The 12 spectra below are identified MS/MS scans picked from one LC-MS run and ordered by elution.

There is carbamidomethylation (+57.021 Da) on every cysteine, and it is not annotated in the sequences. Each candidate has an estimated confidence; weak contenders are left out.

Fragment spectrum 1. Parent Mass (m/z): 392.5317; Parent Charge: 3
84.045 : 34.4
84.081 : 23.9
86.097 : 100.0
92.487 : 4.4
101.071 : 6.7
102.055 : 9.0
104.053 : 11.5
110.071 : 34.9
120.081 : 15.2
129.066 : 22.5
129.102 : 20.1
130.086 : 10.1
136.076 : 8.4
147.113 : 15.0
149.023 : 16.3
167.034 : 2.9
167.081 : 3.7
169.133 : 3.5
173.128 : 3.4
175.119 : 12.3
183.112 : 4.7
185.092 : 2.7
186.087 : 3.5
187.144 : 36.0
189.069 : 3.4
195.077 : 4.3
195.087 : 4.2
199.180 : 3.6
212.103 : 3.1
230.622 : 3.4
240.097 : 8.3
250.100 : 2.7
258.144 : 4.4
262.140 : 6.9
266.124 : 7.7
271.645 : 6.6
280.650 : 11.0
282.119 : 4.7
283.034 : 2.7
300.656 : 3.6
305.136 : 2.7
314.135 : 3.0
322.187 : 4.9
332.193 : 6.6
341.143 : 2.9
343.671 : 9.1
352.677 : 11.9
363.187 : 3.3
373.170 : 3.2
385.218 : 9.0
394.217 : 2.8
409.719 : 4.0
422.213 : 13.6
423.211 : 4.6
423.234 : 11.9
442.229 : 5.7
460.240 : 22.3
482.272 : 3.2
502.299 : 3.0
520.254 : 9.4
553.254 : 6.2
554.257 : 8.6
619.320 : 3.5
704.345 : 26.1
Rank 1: EQTISGHTFR (0.99)
Calculated monoisotopic mass: 1174.5731 Da
Peak identities:
Imm-E-18 84.05
Imm-L/I 86.10
Imm-Q 101.07
a1 102.06
Imm-H 110.07
Imm-F 120.08
y1 175.12
b2-18 240.10
internal ISG 258.14
y4-18(2+) 271.65
y4(2+) 280.65
internal SGH 282.12
y2 322.19
b3-18 341.14
y6-18(2+) 343.67
y6(2+) 352.68
y3 423.23
y6 704.35

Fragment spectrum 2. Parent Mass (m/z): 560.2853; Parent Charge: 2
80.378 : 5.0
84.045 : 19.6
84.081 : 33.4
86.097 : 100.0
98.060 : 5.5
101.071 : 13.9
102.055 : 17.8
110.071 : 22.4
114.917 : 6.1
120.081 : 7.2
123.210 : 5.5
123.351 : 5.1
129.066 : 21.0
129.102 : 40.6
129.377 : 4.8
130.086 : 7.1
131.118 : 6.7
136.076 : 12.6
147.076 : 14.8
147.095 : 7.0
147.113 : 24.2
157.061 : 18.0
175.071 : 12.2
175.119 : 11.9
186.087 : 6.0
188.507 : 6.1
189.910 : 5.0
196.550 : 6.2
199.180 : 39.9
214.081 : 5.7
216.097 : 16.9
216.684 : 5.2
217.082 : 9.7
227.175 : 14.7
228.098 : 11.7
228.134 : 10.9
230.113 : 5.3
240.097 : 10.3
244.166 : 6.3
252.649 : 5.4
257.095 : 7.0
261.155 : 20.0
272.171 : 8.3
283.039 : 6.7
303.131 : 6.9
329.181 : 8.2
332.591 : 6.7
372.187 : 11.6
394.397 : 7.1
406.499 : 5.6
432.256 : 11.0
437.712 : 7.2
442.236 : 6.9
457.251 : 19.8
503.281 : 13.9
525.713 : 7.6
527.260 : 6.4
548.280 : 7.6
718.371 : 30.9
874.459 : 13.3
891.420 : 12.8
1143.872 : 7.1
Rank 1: SSAGVSQLENK (0.99)
Calculated monoisotopic mass: 1118.5568 Da
Peak identities:
Imm-E-18 84.05
Imm-K-17 84.08
Imm-L/I 86.10
Imm-Q 101.07
Imm-E 102.06
y1-18 129.10
y1-17 130.09
a2 147.08
y1 147.11
b2-18 157.06
b2 175.07
internal SAG 216.10
b3-18 228.10
internal AGV 228.13
y2 261.16
b4 303.13
internal SQL 329.18
y3-18 372.19
y4 503.28
y6 718.37
y8 874.46

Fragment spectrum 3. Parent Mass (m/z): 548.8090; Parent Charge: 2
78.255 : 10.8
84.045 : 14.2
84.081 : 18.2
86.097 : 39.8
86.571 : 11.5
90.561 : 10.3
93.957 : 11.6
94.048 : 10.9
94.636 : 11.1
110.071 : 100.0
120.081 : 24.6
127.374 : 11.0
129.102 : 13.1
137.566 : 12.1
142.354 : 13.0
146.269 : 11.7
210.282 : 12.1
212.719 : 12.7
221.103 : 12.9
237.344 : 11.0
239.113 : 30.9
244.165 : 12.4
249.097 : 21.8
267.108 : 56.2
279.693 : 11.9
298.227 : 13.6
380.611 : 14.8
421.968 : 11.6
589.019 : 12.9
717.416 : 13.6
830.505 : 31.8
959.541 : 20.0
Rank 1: HELITQLSR (0.90)
Calculated monoisotopic mass: 1095.6037 Da
Peak identities:
Imm-E-18 84.05
Imm-L/I 86.10
Imm-H 110.07
a2 239.11
b2-18 249.10
b2 267.11
y6 717.42
y7 830.51
y8 959.54

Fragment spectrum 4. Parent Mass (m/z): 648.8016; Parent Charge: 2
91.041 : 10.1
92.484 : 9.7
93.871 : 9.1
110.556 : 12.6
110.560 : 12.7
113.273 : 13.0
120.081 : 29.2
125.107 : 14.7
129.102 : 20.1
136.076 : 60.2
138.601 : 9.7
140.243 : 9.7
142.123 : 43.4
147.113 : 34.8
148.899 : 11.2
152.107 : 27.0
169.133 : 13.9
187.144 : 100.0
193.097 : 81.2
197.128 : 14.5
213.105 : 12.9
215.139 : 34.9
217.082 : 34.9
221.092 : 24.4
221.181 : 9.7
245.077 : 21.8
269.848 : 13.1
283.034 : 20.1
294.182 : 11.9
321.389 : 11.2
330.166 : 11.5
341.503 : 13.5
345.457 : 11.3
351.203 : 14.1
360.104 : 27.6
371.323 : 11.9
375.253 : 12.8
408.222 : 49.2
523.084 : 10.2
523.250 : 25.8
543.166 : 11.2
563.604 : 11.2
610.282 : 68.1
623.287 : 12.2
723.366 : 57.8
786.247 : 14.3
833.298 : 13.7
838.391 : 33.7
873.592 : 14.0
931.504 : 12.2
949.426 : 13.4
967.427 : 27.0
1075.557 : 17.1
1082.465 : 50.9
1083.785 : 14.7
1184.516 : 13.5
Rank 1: LTDEDLSDGGFK (0.99)
Calculated monoisotopic mass: 1295.5881 Da
Peak identities:
Imm-F 120.08
y1-18 129.10
y1 147.11
a2 187.14
b2-18 197.13
b2 215.14
internal TD 217.08
internal DE 245.08
y2 294.18
b3 330.17
y3 351.20
internal DED 360.10
y4 408.22
y5 523.25
y6 610.28
y7 723.37
y8 838.39
y9-18 949.43
y9 967.43
y10 1082.47

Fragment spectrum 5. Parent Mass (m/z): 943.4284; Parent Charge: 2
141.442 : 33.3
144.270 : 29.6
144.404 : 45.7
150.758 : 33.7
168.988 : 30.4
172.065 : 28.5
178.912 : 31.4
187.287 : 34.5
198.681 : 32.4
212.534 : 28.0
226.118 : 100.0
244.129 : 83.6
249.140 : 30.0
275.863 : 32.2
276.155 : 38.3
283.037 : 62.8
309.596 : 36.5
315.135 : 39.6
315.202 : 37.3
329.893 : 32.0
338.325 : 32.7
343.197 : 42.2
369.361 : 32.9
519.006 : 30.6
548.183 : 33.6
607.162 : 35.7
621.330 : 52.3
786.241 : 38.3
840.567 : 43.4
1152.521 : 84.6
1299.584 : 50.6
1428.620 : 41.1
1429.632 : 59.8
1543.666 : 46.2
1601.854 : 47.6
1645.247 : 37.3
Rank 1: DKVDEFSGSNADTLMEK (0.90)
Calculated monoisotopic mass: 1884.8411 Da
Peak identities:
b2-18 226.12
b2 244.13
y2 276.16
a3 315.20
b3 343.20
y5 621.33
y11 1152.52
y12 1299.58
y13 1428.62
y13 iso1 1429.63
y14 1543.67

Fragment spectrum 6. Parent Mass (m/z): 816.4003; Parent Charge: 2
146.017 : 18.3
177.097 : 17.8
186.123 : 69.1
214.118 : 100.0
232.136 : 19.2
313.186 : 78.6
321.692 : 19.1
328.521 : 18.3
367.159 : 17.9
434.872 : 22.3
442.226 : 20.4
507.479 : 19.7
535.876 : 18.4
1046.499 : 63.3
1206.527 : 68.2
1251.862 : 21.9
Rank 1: NVVICPDASLEEASK (0.90)
Calculated monoisotopic mass: 1630.7872 Da
Peak identities:
a2 186.12
b2 214.12
b3 313.19
y10 1046.50
y11 1206.53

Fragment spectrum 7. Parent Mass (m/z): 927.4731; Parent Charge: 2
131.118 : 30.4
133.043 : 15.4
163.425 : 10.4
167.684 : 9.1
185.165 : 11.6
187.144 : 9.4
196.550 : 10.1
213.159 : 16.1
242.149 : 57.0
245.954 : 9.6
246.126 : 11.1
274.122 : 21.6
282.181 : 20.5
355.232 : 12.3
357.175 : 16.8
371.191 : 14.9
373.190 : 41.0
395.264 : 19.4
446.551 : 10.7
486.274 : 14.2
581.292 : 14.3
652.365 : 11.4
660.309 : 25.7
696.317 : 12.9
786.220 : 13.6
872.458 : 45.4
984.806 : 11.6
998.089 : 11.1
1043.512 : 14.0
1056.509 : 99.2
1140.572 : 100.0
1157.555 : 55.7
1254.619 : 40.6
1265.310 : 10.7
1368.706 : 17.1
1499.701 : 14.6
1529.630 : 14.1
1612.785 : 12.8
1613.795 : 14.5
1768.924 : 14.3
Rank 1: IQLENVTPGLEHNFDK (0.90)
Calculated monoisotopic mass: 1852.9319 Da
Peak identities:
b2 242.15
b3 355.23
internal LEN 357.18
internal QLE 371.19
b5-17 581.29
y5 660.31
y9 1056.51
y10 1157.56
y13 1499.70
y14 1612.79
y14 iso1 1613.80

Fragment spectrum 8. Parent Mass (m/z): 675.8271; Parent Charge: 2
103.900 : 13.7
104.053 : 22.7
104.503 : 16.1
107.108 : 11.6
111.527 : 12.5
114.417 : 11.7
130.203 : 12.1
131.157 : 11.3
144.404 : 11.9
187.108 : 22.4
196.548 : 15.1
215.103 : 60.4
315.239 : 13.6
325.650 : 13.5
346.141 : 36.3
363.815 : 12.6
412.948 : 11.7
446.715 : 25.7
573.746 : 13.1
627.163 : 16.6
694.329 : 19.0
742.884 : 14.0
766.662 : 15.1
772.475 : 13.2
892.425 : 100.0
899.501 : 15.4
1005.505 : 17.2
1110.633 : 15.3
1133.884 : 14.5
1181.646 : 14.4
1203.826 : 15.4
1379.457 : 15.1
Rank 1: DVMLPTGSFNNR (0.90)
Calculated monoisotopic mass: 1349.6398 Da
Peak identities:
Imm-M 104.05
a2 187.11
b2 215.10
b3 346.14
y8(2+) 446.72
y6 694.33
y8 892.43
y9 1005.51

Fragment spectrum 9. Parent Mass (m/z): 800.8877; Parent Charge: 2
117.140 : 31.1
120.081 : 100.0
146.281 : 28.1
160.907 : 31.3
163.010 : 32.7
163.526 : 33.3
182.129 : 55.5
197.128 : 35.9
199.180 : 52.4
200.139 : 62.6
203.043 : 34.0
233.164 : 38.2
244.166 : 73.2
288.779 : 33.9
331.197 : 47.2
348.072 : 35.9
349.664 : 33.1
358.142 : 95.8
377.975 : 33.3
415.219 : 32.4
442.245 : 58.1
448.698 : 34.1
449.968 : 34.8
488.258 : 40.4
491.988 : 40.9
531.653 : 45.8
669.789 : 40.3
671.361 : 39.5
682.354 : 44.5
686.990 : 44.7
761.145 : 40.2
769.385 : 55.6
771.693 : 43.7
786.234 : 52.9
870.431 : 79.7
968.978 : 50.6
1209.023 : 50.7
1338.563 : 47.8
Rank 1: QVM[Oxidation]DQITSGFFSPK (0.90)
Calculated monoisotopic mass: 1599.7603 Da
Peak identities:
Imm-F 120.08
a2 200.14
y2 244.17
y3 331.20
b3-17 358.14
y6 682.35
y7 769.39
y8 870.43

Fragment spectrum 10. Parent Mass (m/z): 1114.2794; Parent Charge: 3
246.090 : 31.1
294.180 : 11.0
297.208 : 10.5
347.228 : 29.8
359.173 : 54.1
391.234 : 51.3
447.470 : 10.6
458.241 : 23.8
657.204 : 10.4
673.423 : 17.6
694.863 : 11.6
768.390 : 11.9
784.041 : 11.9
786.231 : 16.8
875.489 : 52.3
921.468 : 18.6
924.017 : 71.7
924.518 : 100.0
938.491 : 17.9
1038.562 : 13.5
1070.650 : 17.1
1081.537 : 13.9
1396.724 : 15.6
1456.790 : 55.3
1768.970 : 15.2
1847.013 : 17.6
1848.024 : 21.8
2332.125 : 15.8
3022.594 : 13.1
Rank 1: MNIVPIINTNDAVVPPPVPSSDLQGVNVISIK (0.90)
Calculated monoisotopic mass: 3339.8112 Da
Peak identities:
b2 246.09
internal VPP 294.18
y3 347.23
b3 359.17
internal VPPP 391.23
b4 458.24
y6 673.42
y17(2+) 875.49
y18(2+) 924.02
y18(2+) iso1 924.52
y10 1070.65
y14 1456.79
y18 1847.01
y18 iso1 1848.02

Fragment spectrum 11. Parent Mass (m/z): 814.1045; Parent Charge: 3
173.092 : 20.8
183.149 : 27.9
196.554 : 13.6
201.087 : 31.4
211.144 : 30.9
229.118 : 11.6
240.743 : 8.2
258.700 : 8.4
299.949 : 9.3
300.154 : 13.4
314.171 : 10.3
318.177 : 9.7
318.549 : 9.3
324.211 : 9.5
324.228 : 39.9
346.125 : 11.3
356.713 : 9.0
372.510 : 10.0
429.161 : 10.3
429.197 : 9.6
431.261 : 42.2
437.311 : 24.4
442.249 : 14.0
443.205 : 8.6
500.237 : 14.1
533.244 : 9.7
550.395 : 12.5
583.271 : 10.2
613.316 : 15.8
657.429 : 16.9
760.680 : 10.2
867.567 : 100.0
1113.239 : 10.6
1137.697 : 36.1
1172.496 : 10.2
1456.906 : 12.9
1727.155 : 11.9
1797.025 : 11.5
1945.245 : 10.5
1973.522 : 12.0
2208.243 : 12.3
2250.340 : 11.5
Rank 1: AELDALMTDETIGNVPILILGNK (0.90)
Calculated monoisotopic mass: 2439.2931 Da
Peak identities:
a2 173.09
internal PI-28 183.15
b2 201.09
internal PI 211.14
internal LD 229.12
internal LDA 300.15
b3 314.17
y3 318.18
internal PIL 324.23
internal TDE 346.13
b4 429.20
y4 431.26
internal PILI 437.31
b5 500.24
internal PILIL 550.40
b6 613.32
y6 657.43
y8 867.57
y11 1137.70

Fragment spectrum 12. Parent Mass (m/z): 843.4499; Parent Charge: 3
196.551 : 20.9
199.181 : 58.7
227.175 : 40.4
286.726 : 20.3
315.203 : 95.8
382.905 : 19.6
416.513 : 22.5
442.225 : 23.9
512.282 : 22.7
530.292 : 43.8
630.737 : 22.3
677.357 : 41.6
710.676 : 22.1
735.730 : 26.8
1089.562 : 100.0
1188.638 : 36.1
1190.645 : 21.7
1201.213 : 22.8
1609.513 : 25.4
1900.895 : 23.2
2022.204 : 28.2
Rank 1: LLANDLDSSLANLVGNLQFGGTPAK (0.90)
Calculated monoisotopic mass: 2527.3282 Da
Peak identities:
a2 199.18
b2 227.18
y3 315.20
y6-18 512.28
y6 530.29
y7 677.36
y11 1089.56
y12 1188.64

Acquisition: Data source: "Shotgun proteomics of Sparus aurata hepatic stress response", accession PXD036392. In terms of species, the sample is from Sparus aurata. Liver proteins extracted in urea/thiourea/CHAPS, cleaned up, SP3 digestion with Trypsin/LysC; 500 ng peptides on nanoLC (50 cm C18 EASY-Spray) coupled to Q Exactive, positive-mode DDA top-10 HCD, label-free. The sample: material: liver; trial: hypoxia; time: 48 h. Proteolytic enzyme: trypsin. The spectra were recorded on Q Exactive.